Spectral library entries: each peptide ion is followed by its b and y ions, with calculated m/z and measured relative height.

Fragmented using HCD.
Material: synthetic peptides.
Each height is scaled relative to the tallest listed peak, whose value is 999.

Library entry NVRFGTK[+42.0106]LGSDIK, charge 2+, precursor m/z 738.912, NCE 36
{147.1128, 410} "y1"
{214.1186, 30} "b2"
{260.1969, 310} "y2"
{370.2197, 80} "b3"
{423.2350, 70} "b7++"
{462.2558, 20} "y4"
{519.2773, 60} "y5"
{632.3614, 30} "y6"
{675.3573, 70} "b6"
{845.4628, 320} "b7"
{958.5469, 90} "b8"
{1015.5684, 70} "b9"
{1102.6003, 30} "b10"
{1217.6273, 999} "b11"

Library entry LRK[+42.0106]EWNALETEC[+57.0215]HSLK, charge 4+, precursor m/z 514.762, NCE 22
{147.1128, 70} "y1"
{270.1924, 20} "b2"
{285.1739, 70} "b4++"
{372.8500, 130} "y9+++"
{378.2136, 400} "b5++"
{396.5290, 40} "y10+++"
{434.5433, 30} "y11+++"
{435.2350, 440} "b6++"
{437.7080, 140} "y7++"
{470.7536, 480} "b7++"
{496.5698, 130} "y12+++"
{502.2293, 649} "y8++"
{527.2957, 70} "b8++"
{558.7713, 999} "y9++"
{569.3406, 210} "b4"
{594.2899, 959} "y10++"
{651.3113, 649} "y11++"
{744.3510, 80} "y12++"
{755.4199, 160} "b5"
{869.4628, 30} "b6"
{874.4088, 70} "y7"
{940.4999, 120} "b7"
{1003.4513, 40} "y8"

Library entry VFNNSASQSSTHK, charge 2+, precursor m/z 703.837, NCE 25
{147.1128, 160} "y1"
{247.1441, 340} "b2"
{284.1717, 90} "y2"
{361.1870, 220} "b3"
{472.2514, 110} "y4"
{475.2299, 160} "b4"
{523.7467, 130} "y10++"
{559.2834, 230} "y5"
{562.2620, 190} "b5"
{580.7682, 999} "y11++"
{633.2991, 90} "b6"
{654.3024, 589} "y12++"
{687.3420, 130} "y6"
{774.3741, 559} "y7"
{845.4112, 529} "y8"
{932.4432, 390} "y9"
{1046.4861, 410} "y10"
{1160.5291, 450} "y11"

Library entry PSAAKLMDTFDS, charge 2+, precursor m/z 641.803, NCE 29
{106.0499, 150} "y1"
{185.0921, 390} "b2"
{221.0768, 599} "y2"
{256.1292, 270} "b3"
{327.1663, 310} "b4"
{368.1452, 150} "y3"
{455.2613, 230} "b5"
{458.2339, 160} "b9++"
{531.7681, 120} "b10++"
{568.3453, 260} "b6"
{589.2816, 999} "b11++"
{699.3858, 380} "b7"
{814.4128, 430} "b8"
{915.4604, 480} "b9"
{956.4393, 130} "y8"
{1062.5288, 330} "b10"
{1098.5135, 290} "y10"
{1185.5457, 400} "y11"

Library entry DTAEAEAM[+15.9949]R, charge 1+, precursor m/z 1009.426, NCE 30
{175.1190, 999} "y1"
{288.1190, 161} "b3"
{393.1915, 548} "y3"
{417.1616, 193} "b4"
{488.1987, 419} "b5"
{593.2712, 516} "y5"
{617.2413, 322} "b6"
{688.2784, 451} "b7"
{894.3986, 741} "y8"

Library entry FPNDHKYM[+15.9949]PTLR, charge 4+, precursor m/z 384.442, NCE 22
{175.1190, 20} "y1"
{243.6554, 20} "y4++"
{288.2030, 40} "y2"
{354.5235, 20} "y8+++"
{389.2507, 20} "y3"
{416.5220, 10} "b10+++"
{430.8802, 40} "y10+++"
{462.7522, 20} "y7++"
{463.2311, 999} "y11+++"
{474.1983, 10} "b4"
{486.3035, 100} "y4"
{531.2817, 40} "y8++"
{588.7952, 30} "y9++"
{645.8166, 50} "y10++"

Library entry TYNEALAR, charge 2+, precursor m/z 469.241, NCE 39
{175.1190, 420} "y1"
{246.1561, 160} "y2"
{265.1183, 120} "b2"
{359.2401, 190} "y3"
{430.2773, 460} "y4"
{559.3198, 290} "y5"
{673.3628, 999} "y6"
{836.4261, 80} "y7"

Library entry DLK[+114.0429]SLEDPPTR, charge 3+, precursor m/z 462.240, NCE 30
{175.1190, 60} "y1"
{187.1133, 10} "y3++"
{229.1183, 60} "b2"
{235.6397, 330} "y4++"
{276.1666, 30} "y2"
{293.1532, 10} "y5++"
{373.2194, 380} "y3"
{470.2722, 999} "y4"
{558.2882, 50} "b4"
{578.8015, 40} "y9++"
{585.2991, 80} "y5"
{635.3435, 10} "y10++"
{671.3723, 30} "b5"
{714.3417, 60} "y6"
{800.4149, 30} "b6"
{827.4258, 20} "y7"
{914.4578, 30} "y8"
{915.4418, 40} "b7"

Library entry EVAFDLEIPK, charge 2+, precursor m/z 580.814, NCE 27
{147.1128, 60} "y1"
{229.1183, 430} "b2"
{244.1656, 999} "y2"
{300.1554, 120} "b3"
{357.2496, 160} "y3"
{431.2395, 190} "y7++"
{447.2238, 40} "b4"
{466.7580, 90} "y8++"
{486.2922, 140} "y4"
{516.2922, 10} "y9++"
{599.3763, 320} "y5"
{675.3348, 20} "b6"
{714.4033, 989} "y6"
{804.3774, 20} "b7"
{861.4716, 529} "y7"
{917.4615, 10} "b8"
{932.5088, 969} "y8"
{1031.5771, 10} "y9"

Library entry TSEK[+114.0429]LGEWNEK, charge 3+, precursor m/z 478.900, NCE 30
{147.1128, 100} "y1"
{189.0870, 290} "b2"
{276.1554, 80} "y2"
{280.6374, 50} "b4++"
{318.1296, 40} "b3"
{390.1983, 240} "y3"
{559.2855, 120} "y8++"
{560.2675, 150} "b4"
{576.2776, 569} "y4"
{667.3228, 40} "y10++"
{673.3515, 90} "b5"
{705.3203, 220} "y5"
{762.3417, 999} "y6"
{875.4258, 380} "y7"